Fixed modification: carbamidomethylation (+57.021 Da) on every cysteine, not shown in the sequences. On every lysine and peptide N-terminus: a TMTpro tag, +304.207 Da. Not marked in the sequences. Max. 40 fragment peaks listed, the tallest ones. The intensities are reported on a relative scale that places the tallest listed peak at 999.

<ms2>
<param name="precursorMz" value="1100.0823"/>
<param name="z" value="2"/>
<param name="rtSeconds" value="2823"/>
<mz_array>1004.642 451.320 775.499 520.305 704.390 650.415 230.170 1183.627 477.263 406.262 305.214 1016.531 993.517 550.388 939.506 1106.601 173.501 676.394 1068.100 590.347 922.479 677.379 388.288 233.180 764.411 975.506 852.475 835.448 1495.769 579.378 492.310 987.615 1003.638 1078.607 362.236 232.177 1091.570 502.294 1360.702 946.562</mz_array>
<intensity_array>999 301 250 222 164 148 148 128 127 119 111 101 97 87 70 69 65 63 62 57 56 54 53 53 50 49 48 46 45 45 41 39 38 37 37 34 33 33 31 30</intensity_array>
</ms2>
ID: TNPSPTNPFSSDAQK
P(correct): 99%
PTMs: only the fixed ones | Calculated monoisotopic mass: 2198.1465 Da | Explained intensity: 42% | Bonds covered: 9 of 14 | Precursor neutral mass: 2198.150 Da
Matched peaks:
451.320 y1
579.378 y2
650.415 y3
852.475 y5
939.506 y6
1183.627 y8
1495.769 y11
406.262 b1
520.305 b2
704.390 b4
1016.531 b7
835.448 y5-17
922.479 y6-17
502.294 b2-18
492.310 a2
676.394 a4
1091.570 precursor-17^2
305.214 tag ion

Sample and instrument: Taxonomy: Rattus norvegicus. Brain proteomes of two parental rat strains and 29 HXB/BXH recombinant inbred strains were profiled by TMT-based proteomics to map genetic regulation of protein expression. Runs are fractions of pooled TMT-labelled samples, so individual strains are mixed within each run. Sample details: material: whole brain. Cleavage enzyme: trypsin. Fragmentation: HCD; instrument: Orbitrap Fusion.